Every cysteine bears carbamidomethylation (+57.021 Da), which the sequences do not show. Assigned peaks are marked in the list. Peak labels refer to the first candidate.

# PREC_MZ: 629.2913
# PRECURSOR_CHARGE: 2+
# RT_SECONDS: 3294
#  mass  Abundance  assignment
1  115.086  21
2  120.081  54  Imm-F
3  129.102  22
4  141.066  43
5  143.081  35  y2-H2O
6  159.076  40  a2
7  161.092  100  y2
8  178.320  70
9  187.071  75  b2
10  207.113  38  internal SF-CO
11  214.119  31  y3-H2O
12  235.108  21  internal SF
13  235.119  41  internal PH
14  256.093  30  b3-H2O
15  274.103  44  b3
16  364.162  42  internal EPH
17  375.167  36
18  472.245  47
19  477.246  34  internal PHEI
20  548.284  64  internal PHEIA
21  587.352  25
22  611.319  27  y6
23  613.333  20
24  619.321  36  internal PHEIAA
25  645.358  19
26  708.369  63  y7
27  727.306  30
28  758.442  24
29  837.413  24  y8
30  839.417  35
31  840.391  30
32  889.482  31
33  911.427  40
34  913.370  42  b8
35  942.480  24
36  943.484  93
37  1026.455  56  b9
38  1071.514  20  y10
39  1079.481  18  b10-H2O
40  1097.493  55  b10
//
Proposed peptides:
1) ADSFEPHEIAAA (high)
Formula: C55H80N14O20
Theoretical neutral mass: 1256.5673 Da
Cleavages seen: 8 of 11
Measured neutral mass: 1256.568 Da
Stretches of unproven order: A1-D2, H7-E8

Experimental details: Sample conditions: organism: Homo sapiens; method: Orbitrap Fusion Lumos, trypsin digest, EThcD. The proteins had been digested by trypsin. For these spectra the fragmentation method was HCD.